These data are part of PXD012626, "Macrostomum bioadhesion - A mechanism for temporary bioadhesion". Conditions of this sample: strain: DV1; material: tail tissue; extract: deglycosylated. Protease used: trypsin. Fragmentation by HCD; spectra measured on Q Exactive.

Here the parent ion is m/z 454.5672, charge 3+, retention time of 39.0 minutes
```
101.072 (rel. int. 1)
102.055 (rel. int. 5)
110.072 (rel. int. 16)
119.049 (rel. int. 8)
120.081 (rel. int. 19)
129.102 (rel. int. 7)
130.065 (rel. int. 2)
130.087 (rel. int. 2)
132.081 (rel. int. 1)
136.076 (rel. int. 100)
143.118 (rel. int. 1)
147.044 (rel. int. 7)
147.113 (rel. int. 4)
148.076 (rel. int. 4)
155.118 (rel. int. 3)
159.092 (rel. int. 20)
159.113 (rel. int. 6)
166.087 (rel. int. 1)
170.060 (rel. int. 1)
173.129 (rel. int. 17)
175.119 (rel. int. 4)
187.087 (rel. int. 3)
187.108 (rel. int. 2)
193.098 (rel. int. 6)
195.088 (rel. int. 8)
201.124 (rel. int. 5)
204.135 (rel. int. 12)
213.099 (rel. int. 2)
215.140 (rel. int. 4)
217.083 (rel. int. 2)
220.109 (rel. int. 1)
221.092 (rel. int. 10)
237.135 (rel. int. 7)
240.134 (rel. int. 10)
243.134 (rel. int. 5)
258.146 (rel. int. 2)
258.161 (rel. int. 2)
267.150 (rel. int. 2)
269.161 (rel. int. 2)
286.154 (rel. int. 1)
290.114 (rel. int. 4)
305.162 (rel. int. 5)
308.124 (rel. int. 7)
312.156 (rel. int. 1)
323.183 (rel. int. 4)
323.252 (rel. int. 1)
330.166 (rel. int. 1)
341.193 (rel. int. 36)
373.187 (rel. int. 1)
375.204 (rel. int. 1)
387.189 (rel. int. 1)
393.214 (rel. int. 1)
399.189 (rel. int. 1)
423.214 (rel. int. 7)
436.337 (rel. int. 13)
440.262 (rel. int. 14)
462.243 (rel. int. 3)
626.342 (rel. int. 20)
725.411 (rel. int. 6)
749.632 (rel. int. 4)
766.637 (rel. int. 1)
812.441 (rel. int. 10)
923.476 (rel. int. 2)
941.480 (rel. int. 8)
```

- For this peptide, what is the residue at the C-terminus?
  Lysine (K)

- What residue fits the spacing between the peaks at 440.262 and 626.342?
  The peaks are 186.080 apart, matching tryptophan (W) with residue mass 186.079.

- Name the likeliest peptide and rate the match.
  YGSLESVWVHGK - almost certain

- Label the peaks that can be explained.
  imm(E) at 102.055 | imm(H) at 110.072 | y1-H2O at 129.102 | y1-NH3 at 130.087 | imm(Y) at 136.076 | y1 at 147.113 | imm(W) at 159.092 | SL-CO internal at 173.129 | y2-NH3 at 187.108 | a2 at 193.098 | HG internal at 195.088 | SL internal at 201.124 | y2 at 204.135 | LE-CO internal at 215.140 | ES internal at 217.083 | b2 at 221.092 | VH internal at 237.135 | GSL-H2O internal at 240.134 | LE internal at 243.134 | GSL internal at 258.146 | VW-CO internal at 258.161 | VW internal at 286.154 | b3-H2O at 290.114 | y5-NH3(2+) at 305.162 | b3 at 308.124 | SLE-H2O internal at 312.156 | y3-H2O at 323.183 | SLE internal at 330.166 | y3 at 341.193 | SVW internal at 373.187 | GSLE internal at 387.189 | WVH internal at 423.214 | y4 at 440.262 | y8-H2O(2+) at 462.243 | y5 at 626.342 | y6 at 725.411 | y7 at 812.441 | y8-H2O at 923.476 | y8 at 941.480